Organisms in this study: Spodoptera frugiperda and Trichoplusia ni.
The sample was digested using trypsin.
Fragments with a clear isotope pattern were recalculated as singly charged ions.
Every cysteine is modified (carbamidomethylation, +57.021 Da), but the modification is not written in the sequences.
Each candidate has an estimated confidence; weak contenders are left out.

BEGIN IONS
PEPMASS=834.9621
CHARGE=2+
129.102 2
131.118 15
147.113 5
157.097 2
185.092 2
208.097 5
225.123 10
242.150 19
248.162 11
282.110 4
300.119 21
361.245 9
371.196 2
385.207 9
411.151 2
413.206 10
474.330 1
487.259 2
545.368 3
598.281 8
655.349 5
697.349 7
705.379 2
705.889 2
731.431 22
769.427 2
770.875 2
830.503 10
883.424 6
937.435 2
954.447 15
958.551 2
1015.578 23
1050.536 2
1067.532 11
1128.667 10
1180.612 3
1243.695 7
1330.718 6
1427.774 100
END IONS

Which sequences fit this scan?
#1 LQPSDLGQVGEAIITK [firm]

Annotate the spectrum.
129.102 y1-18, 147.113 y1, 157.097 int. VG, 185.092 int. PS, 225.123 b2-17, 242.150 b2, 248.162 y2, 282.110 int. PSD-18, 300.119 int. PSD, 361.245 y3, 371.196 int. GEAI, 413.206 int. PSDL, 474.330 y4, 545.368 y5, 598.281 int. PSDLGQ, 705.379 y14-18^2, 731.431 y7, 830.503 y8, 958.551 y9, 1015.578 y10, 1128.667 y11, 1243.695 y12, 1330.718 y13, 1427.774 y14